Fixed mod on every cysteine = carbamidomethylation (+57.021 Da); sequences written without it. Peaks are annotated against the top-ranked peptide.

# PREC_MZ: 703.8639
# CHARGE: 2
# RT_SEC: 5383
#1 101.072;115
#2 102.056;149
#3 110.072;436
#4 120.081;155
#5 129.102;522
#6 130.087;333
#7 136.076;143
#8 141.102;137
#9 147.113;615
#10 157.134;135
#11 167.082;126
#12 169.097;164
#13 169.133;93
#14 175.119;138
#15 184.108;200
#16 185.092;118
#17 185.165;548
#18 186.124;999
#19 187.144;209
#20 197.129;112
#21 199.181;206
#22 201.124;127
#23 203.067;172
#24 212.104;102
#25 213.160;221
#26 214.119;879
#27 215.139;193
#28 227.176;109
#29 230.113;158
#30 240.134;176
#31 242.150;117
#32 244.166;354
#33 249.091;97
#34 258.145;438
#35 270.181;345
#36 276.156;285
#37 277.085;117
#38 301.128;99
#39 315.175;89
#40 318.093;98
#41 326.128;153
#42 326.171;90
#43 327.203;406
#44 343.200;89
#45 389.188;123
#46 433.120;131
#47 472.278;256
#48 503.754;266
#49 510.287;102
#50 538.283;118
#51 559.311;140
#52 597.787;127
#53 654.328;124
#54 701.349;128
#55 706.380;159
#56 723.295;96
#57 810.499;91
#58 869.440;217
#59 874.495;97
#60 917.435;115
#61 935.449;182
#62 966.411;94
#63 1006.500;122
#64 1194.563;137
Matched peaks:
147.11 y_1 +K
276.16 y_2 +E
472.28 y_4 +PV
559.31 y_5 +S
706.38 y_6 +F
869.44 y_7 +Y
1006.50 y_8 +H
503.75 y_8^2
1194.56 y_10 +GM
597.79 y_10^2
654.33 y_11^2 +I
213.16 b_2 +VI
270.18 b_3 +G
538.28 b_5 +MH
701.35 b_6 +Y
935.45 b_8 +FS
129.10 y_1-H2O
130.09 y_1-NH3
258.15 y_2-H2O
917.44 b_8-H2O
185.17 a_2
510.29 a_5
167.08 internal-SP-H2O
169.13 internal-PV-CO
185.09 internal-SP
197.13 internal-PV
301.13 internal-HY
326.13 internal-GMH
326.17 internal-PVE
102.06 imm. E
110.07 imm. H
120.08 imm. F
136.08 imm. Y
Top hit: VIGMHYFSPVEK (prob. 0.99)
Modifications: none | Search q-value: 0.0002 | Precursor neutral mass: 1405.713 Da

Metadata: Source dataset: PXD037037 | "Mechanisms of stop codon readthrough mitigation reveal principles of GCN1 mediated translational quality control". The study covers Caenorhabditis elegans and Homo sapiens. Protease for the digest: trypsin. Instrument and fragmentation method: Q Exactive HF, HCD.